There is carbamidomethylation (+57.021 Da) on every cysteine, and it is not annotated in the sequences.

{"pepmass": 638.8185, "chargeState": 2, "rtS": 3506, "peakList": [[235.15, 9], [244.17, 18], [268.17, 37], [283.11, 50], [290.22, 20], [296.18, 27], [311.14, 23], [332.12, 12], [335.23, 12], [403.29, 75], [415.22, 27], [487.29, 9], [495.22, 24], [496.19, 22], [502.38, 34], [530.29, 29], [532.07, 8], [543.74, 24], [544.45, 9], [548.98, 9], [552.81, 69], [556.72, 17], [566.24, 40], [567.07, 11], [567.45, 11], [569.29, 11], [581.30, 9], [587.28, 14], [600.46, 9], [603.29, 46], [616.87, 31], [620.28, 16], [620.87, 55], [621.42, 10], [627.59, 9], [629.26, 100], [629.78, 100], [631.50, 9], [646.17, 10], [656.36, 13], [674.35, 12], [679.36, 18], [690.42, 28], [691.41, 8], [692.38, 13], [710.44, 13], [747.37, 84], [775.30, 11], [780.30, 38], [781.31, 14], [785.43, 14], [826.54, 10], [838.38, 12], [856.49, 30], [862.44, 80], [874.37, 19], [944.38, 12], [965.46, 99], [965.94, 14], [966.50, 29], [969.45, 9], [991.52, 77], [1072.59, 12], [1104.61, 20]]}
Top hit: ATLEDGSTVLDR (near certain)
Modified residues: none | Calculated monoisotopic mass: 1275.6307 Da | Error: -6.4 ppm | Intensity explained: 49% | Bond coverage: 9 of 11 | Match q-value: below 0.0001 | Protein's organism: Prymnesium parvum | Residues the ladder does not order: A1-T2, D11-R12
Identified fragments: 290.22 (y2); 403.29 (y3); 502.38 (y4); 603.29 (y5); 690.42 (y6); 747.37 (y7); 862.44 (y8); 991.52 (y9); 1104.61 (y10); 552.81 (y10++); 415.22 (b4); 530.29 (b5); 587.28 (b6); 674.35 (b7); 775.30 (b8); 874.37 (b9); 268.17 (b3-H2O); 569.29 (b6-H2O); 656.36 (b7-H2O); 856.49 (b9-H2O); 969.45 (b10-H2O); 629.78 (p-H2O++); 691.41 (y6 13C)

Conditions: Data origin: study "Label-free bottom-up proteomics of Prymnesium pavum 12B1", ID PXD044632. Derived from Prymnesium parvum. Conditions of this sample: strain: 12B1; material: lyophilized cell pellet; extract: tryptic peptides (urea/SDS lysate). The digestion used trypsin. Setup: Orbitrap Fusion, CID. Fragment tolerance: 0.5 m/z.